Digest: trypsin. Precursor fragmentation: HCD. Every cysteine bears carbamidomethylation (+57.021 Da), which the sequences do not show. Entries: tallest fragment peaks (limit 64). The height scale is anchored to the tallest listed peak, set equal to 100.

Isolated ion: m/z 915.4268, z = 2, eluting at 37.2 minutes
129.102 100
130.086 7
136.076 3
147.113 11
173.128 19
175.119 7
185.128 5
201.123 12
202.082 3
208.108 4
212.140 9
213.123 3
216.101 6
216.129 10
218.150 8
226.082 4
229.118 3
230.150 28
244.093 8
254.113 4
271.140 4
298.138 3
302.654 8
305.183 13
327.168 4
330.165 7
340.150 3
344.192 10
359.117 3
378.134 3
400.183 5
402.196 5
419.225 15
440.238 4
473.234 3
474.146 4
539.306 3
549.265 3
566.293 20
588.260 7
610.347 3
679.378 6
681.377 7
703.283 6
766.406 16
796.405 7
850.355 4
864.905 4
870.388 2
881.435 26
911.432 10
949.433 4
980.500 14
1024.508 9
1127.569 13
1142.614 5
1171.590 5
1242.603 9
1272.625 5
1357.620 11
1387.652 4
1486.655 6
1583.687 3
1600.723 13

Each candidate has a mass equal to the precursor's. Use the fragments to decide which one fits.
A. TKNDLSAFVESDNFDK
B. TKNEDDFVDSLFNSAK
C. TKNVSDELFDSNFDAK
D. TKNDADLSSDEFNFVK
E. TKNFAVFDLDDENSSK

Choice B (TKNEDDFVDSLFNSAK).

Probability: 90%
Fragment matches: y1-H2O at 129.102, b2 at 230.150, y8 at 881.435, y5 at 566.293, y7 at 766.406, y4 at 419.225, y9 at 980.500, y10 at 1127.569, y14 at 1600.723, y3 at 305.183, y2-NH3 at 201.123, y1 at 147.113, y12 at 1357.620, b3 at 344.192, y11 at 1242.603, b2-H2O at 212.140, y2 at 218.150, int. NE at 244.093, b5 at 588.260, y1-NH3 at 130.086, y13 at 1486.655, y6 at 679.378, b6 at 703.283, y4-NH3 at 402.196, int. NEDD at 474.146, y15²⁺ at 864.905, b7 at 850.355, b8 at 949.433, b3-NH3 at 327.168, int. NE-H2O at 226.082, b4 at 473.234, b2-NH3 at 213.123, int. NS at 202.082, y5-NH3 at 549.265, y14-NH3 at 1583.687, int. NED at 359.117
Probable second peptide in the scan: TVELDTFLDDAAVQHR (2+, m/z 915.45): y1 at 175.119, b3 at 330.165, y3 at 440.238, y4 at 539.306, y6 at 681.377, y7 at 796.405, y8 at 911.432, y9 at 1024.508, y10 at 1171.590, y11 at 1272.625, y12 at 1387.652